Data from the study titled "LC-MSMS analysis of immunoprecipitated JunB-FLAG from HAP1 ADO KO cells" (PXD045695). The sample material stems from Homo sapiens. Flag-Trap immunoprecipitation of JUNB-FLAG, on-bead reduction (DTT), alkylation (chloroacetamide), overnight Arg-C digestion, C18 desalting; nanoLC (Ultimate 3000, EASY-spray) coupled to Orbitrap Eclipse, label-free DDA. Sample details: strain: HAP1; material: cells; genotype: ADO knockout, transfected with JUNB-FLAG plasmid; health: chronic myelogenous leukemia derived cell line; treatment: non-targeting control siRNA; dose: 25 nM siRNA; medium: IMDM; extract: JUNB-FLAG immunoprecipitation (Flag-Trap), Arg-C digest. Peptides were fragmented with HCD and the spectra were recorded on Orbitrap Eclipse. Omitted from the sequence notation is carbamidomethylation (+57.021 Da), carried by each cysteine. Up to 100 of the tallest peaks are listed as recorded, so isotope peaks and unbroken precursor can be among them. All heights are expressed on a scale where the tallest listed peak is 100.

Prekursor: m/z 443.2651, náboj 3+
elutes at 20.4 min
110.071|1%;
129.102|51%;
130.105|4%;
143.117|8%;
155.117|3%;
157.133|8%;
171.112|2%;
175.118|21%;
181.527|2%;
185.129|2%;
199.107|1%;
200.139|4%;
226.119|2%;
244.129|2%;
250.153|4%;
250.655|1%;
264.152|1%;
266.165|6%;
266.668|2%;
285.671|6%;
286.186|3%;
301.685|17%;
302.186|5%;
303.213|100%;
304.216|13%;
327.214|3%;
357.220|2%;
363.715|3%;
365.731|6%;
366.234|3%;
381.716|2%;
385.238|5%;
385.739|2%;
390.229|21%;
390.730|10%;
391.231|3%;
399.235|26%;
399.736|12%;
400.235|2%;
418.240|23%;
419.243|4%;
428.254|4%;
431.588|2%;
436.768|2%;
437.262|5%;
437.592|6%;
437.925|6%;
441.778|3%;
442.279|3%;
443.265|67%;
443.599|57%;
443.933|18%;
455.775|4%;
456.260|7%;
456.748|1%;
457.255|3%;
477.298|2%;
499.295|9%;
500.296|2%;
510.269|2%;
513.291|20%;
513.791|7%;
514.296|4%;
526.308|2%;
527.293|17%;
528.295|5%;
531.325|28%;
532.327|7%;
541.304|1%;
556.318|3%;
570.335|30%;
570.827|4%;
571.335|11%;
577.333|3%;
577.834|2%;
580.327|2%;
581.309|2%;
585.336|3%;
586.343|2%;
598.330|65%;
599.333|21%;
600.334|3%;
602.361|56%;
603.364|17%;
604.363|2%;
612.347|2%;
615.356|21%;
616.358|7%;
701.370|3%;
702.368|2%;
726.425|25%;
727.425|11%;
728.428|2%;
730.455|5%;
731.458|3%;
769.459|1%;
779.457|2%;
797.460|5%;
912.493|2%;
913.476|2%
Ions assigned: 175.118 = y1 +R; 303.213 = y2 +K; 418.240 = y3 +D; 531.325 = y4 +L; 266.165 = y4^2; 602.361 = y5 +A; 301.685 = y5^2; 730.455 = y6 +K; 365.731 = y6^2; 436.768 = y8^2 +AA; 171.112 = b2 +GI; 327.214 = b3 +R; 456.260 = b4 +E; 527.293 = b5 +A; 264.152 = b5^2; 598.330 = b6 +A; 726.425 = b7 +K; 363.715 = b7^2; 797.460 = b8 +A; 399.235 = b8^2; 455.775 = b9^2 +L; 513.291 = b10^2 +D; 577.333 = b11^2 +K; 286.186 = y2-NH3; 585.336 = y5-NH3; 357.220 = y6-NH3^2; 428.254 = y8-NH3^2; 570.335 = y10-H2O^2; 570.827 = y10-NH3^2; 510.269 = b5-NH3; 581.309 = b6-NH3; 779.457 = b8-H2O; 390.229 = b8-H2O^2; 143.117 = a2; 499.295 = a5; 437.262 = parent-H2O^3; 437.592 = parent-NH3^3; 443.265 = parent^3; 157.133 = int(AL-CO); 185.129 = int(AL); 200.139 = int(AK); 244.129 = int(DK); 266.668 = y4^2 13C; 302.186 = y5^2 13C; 304.216 = y2 13C; 366.234 = y6^2 13C; 390.730 = b8-H2O^2 13C; 391.231 = b8-H2O^2 13C2; 399.736 = b8^2 13C; 400.235 = b8^2 13C2; 419.243 = y3 13C; 437.925 = parent-NH3^3 13C; 443.599 = parent^3 13C; 443.933 = parent^3 13C2; 500.296 = a5 13C; 513.791 = b10^2 13C; 514.296 = b10^2 13C2; 528.295 = b5 13C; 532.327 = y4 13C; 577.834 = b11^2 13C; 586.343 = y5-NH3 13C; 599.333 = b6 13C; 600.334 = b6 13C2; 603.364 = y5 13C; 604.363 = y5 13C2; 727.425 = b7 13C; 728.428 = b7 13C2; 731.458 = y6 13C
Peptide: GIREAAKALDKR
Probability correct: 99%
Mods: none | Theoretical neutral mass: 1326.7732 Da | Precursor error: +0.2 ppm | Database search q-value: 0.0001 | Protein's organism: Homo sapiens | Stretches of unproven order: G1-I2